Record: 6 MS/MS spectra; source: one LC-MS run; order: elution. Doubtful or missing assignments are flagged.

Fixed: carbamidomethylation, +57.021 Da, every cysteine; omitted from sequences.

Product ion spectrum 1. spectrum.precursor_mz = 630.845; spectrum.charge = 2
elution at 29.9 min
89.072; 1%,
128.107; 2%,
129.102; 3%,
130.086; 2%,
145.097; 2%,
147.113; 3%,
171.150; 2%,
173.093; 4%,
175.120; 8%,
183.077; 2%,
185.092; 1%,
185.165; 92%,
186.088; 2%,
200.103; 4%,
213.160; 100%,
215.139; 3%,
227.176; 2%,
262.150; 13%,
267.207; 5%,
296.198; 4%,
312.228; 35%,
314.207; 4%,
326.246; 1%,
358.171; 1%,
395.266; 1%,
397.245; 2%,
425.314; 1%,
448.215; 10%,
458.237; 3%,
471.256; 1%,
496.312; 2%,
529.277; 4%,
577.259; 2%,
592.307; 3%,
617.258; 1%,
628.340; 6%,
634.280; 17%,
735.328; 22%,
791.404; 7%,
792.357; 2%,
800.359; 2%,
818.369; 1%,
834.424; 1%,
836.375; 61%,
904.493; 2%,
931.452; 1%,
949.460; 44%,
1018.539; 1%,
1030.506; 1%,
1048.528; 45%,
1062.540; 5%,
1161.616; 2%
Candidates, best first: {"VIVITTGEGESR": 0.75, "VIVLTTGEGESR": 0.25}
The I/L forms fit the peaks equally well.
Assigned peaks for the first candidate: 175.120 [y1]; 185.165 [a2]; 213.160 [b2]; 215.139 [internal IT]; 262.150 [y2]; 296.198 [internal VIT-H2O]; 312.228 [b3]; 314.207 [internal VIT]; 326.246 [internal IVI]; 425.314 [b4]; 448.215 [y4]; 577.259 [y5]; 617.258 [y6-NH3]; 634.280 [y6]; 735.328 [y7]; 818.369 [y8-H2O]; 836.375 [y8]; 931.452 [y9-H2O]; 949.460 [y9]; 1048.528 [y10]; 1161.616 [y11]
Likely also present: TAANLYVAPADR (2+), giving 173.093 [b2]; 358.171 [b4]; 458.237 [y4]; 471.256 [b5]; 529.277 [y5]; 628.340 [y6]; 791.404 [y7]; 904.493 [y8]; 1018.539 [y9]

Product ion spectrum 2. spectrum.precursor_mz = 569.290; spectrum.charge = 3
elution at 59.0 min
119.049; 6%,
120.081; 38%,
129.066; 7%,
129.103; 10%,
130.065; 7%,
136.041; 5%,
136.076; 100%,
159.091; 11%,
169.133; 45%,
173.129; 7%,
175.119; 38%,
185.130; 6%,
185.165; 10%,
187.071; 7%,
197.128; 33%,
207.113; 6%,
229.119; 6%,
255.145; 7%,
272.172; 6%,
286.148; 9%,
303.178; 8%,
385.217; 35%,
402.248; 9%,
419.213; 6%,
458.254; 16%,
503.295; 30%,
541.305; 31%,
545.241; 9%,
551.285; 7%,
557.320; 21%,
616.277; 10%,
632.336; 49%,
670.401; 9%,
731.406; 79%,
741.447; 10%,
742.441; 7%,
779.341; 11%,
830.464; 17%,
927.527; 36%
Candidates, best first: {"AGGEMVAYPVVETVQR": 0.99}
Order taken from the database: A1-G2, G3-V6, P9-V10
Assigned peaks: 129.066 [b2]; 136.076 [imm Y]; 169.133 [internal PV-CO]; 175.119 [y1]; 187.071 [internal GE]; 197.128 [internal PV]; 229.119 [internal VE]; 286.148 [y2-NH3]; 303.178 [y2]; 385.217 [y3-NH3]; 402.248 [y3]; 503.295 [y4]; 545.241 [b6]; 616.277 [b7]; 632.336 [y5]; 731.406 [y6]; 779.341 [b8]; 927.527 [y8]
Likely also present: VLAHGPTSTVALVWPR (3+), giving 272.172 [y2]; 458.254 [y3]; 557.320 [y4]; 670.401 [y5]; 741.447 [y6]

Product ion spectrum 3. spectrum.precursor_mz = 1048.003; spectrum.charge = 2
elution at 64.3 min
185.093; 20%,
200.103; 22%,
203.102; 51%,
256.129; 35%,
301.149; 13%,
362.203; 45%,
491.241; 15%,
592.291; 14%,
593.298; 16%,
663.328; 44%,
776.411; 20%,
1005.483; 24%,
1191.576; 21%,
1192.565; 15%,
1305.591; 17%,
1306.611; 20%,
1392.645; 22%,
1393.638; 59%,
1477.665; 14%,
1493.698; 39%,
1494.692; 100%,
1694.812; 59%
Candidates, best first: {"TTAQSLTSNWNDLATESGAK": 0.99}
Order taken from the database: A3-L6, N11-D12, S17-K20
Assigned peaks: 185.093 [b2-H2O]; 200.103 [internal AQ]; 203.102 [b2]; 256.129 [b3-H2O]; 301.149 [internal TAQ]; 362.203 [y4]; 491.241 [y5]; 592.291 [y6]; 663.328 [y7]; 776.411 [y8]; 1005.483 [y10]; 1191.576 [y11]; 1305.591 [y12]; 1392.645 [y13]; 1493.698 [y14]

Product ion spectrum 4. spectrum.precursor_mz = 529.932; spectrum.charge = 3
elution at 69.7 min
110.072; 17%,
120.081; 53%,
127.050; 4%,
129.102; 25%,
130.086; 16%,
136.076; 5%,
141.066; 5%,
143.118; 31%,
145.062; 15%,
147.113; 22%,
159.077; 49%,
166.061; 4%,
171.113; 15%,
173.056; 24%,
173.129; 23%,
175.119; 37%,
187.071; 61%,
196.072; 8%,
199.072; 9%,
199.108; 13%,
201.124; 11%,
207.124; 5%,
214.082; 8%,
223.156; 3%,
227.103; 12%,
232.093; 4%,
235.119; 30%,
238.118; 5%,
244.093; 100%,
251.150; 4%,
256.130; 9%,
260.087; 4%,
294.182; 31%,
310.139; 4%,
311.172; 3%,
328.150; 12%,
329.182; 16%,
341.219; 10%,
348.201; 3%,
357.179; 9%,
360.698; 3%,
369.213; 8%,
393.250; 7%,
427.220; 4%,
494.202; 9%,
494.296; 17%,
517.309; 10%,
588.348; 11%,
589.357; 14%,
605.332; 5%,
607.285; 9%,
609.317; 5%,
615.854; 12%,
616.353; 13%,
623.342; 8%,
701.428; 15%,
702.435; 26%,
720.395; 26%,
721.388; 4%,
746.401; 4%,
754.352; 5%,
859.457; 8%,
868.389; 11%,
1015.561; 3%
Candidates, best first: {"DGSPHLFNPETVFK": 0.99}
Order taken from the database: D1-G2, P4-H5
Assigned peaks: 110.072 [imm H]; 120.081 [imm F]; 129.102 [y1-H2O]; 130.086 [y1-NH3]; 145.062 [a2]; 147.113 [y1]; 173.056 [b2]; 232.093 [a3]; 260.087 [b3]; 294.182 [y2]; 310.139 [internal PET-H2O]; 328.150 [internal PET]; 348.201 [internal PHL]; 360.698 [y6++]; 393.250 [y3]; 427.220 [internal PETV]; 494.202 [b5]; 494.296 [y4]; 605.332 [y5-H2O]; 607.285 [b6]; 609.317 [internal PHLFN]; 623.342 [y5]; 720.395 [y6]; 754.352 [b7]; 868.389 [b8]

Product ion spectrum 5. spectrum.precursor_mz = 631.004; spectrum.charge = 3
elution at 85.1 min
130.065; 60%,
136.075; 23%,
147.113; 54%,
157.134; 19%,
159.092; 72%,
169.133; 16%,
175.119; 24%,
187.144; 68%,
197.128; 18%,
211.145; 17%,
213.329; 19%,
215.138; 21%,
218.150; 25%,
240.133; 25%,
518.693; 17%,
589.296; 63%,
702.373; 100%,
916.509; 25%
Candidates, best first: {"EKLAWEFATILNQEAK": 0.90}
Order taken from the database: E1-A8, T9-I10, N12-E14
Assigned peaks: 147.113 [y1]; 159.092 [imm W]; 187.144 [internal TI-CO]; 197.128 [internal TI-H2O]; 215.138 [internal TI]; 218.150 [y2]; 240.133 [b2-H2O]; 589.296 [y5]; 702.373 [y6]; 916.509 [y8]

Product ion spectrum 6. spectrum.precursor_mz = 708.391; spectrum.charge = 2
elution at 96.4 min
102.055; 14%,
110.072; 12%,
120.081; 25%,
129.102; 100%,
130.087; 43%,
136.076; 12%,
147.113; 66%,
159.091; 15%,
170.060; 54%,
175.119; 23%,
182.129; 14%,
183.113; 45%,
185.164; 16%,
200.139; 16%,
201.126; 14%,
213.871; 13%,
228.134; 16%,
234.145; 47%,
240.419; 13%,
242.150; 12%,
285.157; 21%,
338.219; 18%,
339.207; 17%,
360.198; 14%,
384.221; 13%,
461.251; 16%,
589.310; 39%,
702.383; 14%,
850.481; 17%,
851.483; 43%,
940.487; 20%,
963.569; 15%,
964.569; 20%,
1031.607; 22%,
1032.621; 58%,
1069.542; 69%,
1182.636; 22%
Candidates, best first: {"(-17.03)-QWYRPLIELSK": 0.90}
Order taken from the database: Q1-I7
Assigned peaks: 102.055 [imm E]; 129.102 [y1-H2O]; 130.087 [y1-NH3]; 136.076 [imm Y]; 147.113 [y1]; 159.091 [imm W]; 234.145 [y2]; 940.487 [b7]; 1069.542 [b8]; 1182.636 [b9]

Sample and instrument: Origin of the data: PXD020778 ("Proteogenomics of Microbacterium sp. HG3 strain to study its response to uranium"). The sample analysed here came from Microbacterium sp. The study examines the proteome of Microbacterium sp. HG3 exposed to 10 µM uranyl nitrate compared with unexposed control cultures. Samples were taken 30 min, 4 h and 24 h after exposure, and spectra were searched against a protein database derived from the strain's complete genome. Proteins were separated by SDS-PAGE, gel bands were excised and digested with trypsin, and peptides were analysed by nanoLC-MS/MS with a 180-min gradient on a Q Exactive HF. Enzymatic digestion was performed using trypsin. Instrument: Q Exactive HF.